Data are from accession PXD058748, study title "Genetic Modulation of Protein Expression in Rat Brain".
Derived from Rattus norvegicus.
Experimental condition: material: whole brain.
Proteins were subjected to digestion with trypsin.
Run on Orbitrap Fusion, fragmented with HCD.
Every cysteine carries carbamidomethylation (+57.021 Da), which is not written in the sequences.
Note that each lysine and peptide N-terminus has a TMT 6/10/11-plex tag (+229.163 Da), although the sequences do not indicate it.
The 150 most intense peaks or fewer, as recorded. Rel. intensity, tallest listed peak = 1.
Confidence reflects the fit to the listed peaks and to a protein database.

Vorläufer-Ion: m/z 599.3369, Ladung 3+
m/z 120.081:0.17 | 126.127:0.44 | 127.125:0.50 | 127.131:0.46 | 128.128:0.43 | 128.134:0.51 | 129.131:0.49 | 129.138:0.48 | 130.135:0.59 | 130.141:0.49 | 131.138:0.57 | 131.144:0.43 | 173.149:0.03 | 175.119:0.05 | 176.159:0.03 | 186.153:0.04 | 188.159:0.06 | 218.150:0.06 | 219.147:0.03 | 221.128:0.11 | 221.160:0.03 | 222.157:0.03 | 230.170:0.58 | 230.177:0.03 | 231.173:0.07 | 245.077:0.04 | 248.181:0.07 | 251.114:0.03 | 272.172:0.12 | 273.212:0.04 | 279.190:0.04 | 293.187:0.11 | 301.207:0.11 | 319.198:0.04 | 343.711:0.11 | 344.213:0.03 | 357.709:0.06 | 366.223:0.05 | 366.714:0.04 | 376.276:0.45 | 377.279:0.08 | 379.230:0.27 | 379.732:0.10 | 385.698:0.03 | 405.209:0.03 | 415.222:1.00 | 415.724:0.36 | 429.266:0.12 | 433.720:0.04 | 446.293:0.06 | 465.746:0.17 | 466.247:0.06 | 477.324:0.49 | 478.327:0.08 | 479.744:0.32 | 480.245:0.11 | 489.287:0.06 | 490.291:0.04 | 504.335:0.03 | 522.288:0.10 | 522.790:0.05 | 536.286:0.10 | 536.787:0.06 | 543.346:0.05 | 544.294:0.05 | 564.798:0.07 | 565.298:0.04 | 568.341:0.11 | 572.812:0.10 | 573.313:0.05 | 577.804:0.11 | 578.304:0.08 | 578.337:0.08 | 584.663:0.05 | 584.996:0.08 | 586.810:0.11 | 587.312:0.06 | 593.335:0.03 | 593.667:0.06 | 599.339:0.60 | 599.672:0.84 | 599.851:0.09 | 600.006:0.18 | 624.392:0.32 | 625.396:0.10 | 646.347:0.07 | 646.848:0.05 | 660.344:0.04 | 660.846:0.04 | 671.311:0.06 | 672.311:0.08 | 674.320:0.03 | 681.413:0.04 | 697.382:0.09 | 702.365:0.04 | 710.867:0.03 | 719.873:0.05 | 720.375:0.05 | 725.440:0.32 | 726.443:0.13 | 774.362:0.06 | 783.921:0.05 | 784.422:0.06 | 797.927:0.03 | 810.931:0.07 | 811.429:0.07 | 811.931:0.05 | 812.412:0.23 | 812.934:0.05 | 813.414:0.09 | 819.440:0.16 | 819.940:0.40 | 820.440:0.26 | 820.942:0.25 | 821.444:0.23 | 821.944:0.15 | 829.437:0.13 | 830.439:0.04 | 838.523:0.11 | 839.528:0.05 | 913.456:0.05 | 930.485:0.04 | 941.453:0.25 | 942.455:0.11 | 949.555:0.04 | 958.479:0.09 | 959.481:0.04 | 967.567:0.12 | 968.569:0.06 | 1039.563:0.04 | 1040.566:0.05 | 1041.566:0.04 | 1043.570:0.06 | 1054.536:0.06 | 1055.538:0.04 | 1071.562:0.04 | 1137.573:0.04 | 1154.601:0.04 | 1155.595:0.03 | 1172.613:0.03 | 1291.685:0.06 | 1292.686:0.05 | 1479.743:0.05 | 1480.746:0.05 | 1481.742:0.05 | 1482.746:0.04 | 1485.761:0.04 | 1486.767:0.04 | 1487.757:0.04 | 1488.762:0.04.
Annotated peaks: y1 = 376.28, y2 = 477.32, y3 = 624.39, y4 = 725.44, y5 = 838.52, y6 = 967.57, b1 = 301.21, b2 = 429.27, b3^2 = 293.19, b4^2 = 357.71, b5 = 829.44, b5^2 = 415.22, b6 = 958.48, b6^2 = 479.74, b7 = 1071.56, b7^2 = 536.29, b8 = 1172.61, b8^2 = 586.81, b9^2 = 660.34, b10^2 = 710.87, y6-H2O = 949.56, b3-NH3 = 568.34, b4-NH3 = 697.38, b5-NH3 = 812.41, b6-NH3 = 941.45, b7-NH3 = 1054.54, b8-H2O = 1154.60, b8-H2O^2 = 577.80, a1 = 273.21, a6 = 930.49, a7 = 1043.57, p-H2O^3 = 593.34, p-NH3^3 = 593.67, p^3 = 599.34, internal-ED = 245.08, immonium F = 120.08, cleaved tag = 230.17, reporter = 126.13, reporter = 127.13, reporter = 127.13, reporter = 128.13, reporter = 128.13, reporter = 129.13, reporter = 129.14, reporter = 130.14, reporter = 130.14, reporter = 131.14, reporter = 131.14, cleaved tag 13C = 231.17, y1 13C = 377.28, b5^2 13C = 415.72, y2 13C = 478.33, b6^2 13C = 480.25, b7^2 13C = 536.79, b8-H2O^2 13C = 578.30, b8^2 13C = 587.31, p^3 13C = 599.67, p^3 13C2 = 600.01, y3 13C = 625.40, b9^2 13C = 660.85, y4 13C = 726.44, b5-NH3 13C = 813.41, b5 13C = 830.44, y5 13C = 839.53, b6-NH3 13C = 942.46, b6 13C = 959.48, y6 13C = 968.57, b7-NH3 13C = 1055.54, b8-H2O 13C = 1155.60
Possible identities:
- AQREDELTFTK: 0.99
Elemental formula: C73[13C]8H132N18[15N]2O25
Calculated monoisotopic mass: 1794.9882 Da
Error: +0.4 ppm
Protein: 1-phosphatidylinositol 4,5-bisphosphate phosphodiesterase gamma-1 (Plcg1, P10686)
Neutral mass: 1794.989 Da